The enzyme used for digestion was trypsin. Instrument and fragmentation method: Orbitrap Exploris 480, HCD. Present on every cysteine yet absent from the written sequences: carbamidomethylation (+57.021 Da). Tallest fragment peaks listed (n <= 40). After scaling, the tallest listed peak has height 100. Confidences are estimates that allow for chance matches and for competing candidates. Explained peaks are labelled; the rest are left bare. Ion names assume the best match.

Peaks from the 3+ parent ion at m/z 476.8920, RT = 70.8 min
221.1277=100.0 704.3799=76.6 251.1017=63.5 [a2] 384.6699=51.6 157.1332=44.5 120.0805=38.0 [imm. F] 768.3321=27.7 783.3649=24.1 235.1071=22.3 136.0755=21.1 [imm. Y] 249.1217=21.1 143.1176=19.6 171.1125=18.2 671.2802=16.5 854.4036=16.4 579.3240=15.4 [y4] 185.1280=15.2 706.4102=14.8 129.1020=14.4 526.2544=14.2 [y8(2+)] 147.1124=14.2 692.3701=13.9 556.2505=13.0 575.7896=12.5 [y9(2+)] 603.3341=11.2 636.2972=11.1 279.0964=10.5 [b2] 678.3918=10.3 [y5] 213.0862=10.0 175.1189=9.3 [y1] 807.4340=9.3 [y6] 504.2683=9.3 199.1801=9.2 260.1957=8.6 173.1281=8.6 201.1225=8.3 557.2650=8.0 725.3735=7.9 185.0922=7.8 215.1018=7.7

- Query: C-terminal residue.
  R (arginine).

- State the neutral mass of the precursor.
  Using (m/z − 1.00728) × 3, the mass is 1427.654 Da.

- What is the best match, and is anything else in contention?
  DYVDEEVFKER
Est. probability: 0.99